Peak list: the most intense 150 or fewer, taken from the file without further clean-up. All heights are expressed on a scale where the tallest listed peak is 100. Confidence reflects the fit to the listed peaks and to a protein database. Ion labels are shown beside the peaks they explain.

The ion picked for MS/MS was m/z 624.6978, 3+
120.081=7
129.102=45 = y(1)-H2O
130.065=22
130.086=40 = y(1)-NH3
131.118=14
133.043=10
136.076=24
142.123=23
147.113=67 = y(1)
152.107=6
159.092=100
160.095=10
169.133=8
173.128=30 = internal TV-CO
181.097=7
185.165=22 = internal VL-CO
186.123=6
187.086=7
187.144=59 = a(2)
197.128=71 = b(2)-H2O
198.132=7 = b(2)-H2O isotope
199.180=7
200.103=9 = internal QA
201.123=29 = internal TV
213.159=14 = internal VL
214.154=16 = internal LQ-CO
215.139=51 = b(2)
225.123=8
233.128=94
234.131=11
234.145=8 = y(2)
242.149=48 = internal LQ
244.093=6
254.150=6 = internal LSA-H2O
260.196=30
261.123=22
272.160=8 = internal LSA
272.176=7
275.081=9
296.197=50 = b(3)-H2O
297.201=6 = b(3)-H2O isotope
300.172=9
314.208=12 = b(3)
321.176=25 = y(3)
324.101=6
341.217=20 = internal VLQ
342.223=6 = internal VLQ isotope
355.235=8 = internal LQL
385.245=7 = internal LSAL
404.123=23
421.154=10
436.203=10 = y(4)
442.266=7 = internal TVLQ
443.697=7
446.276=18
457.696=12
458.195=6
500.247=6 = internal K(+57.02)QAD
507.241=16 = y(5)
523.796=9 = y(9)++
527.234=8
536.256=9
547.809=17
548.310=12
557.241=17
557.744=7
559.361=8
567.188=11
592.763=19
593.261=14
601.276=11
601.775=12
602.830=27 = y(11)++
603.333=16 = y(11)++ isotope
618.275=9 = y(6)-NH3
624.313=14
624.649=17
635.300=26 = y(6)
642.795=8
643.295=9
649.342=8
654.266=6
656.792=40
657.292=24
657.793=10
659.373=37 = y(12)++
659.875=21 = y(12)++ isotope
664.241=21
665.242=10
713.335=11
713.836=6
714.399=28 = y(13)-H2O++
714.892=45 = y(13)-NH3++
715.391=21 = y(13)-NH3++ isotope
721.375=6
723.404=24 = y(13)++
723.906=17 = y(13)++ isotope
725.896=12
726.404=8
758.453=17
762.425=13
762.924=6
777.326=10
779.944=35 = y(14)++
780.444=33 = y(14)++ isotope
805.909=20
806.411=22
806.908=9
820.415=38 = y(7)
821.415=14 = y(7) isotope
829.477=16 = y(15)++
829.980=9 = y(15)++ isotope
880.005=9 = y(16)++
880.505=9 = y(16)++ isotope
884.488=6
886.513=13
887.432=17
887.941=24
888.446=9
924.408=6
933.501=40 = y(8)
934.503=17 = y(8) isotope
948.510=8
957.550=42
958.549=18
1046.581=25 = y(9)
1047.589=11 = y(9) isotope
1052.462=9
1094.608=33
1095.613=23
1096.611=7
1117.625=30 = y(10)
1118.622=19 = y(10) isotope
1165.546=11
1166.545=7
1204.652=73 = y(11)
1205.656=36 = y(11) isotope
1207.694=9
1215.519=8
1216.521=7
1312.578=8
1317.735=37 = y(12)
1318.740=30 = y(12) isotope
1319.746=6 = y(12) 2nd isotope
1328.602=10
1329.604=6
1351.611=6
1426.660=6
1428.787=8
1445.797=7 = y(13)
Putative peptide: ITVLQLSALLK(+57.02)QADSSK
How sure: highly likely
Alternatives: none
Modified residues: carbamidomethylation on K11
Formula: C82H146N22O27
Mass error: -0.6 ppm
Share of listed intensity explained: 54%
From protein: Protein purity of essence (LOC113494523, A0A7E5VK81)
Protein's organism: Trichoplusia ni

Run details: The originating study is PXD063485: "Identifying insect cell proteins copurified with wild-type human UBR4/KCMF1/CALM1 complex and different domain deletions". The sample derives from Trichoplusia ni. Sample conditions: strain: High Five cells; material: purified recombinant human UBR4/KCMF1/CALM1 complex with copurified insect proteins; extract: HisTrap affinity and size-exclusion purification. The proteins had been digested by trypsin. Note that the data were acquired on Orbitrap Exploris 480 with HCD fragmentation.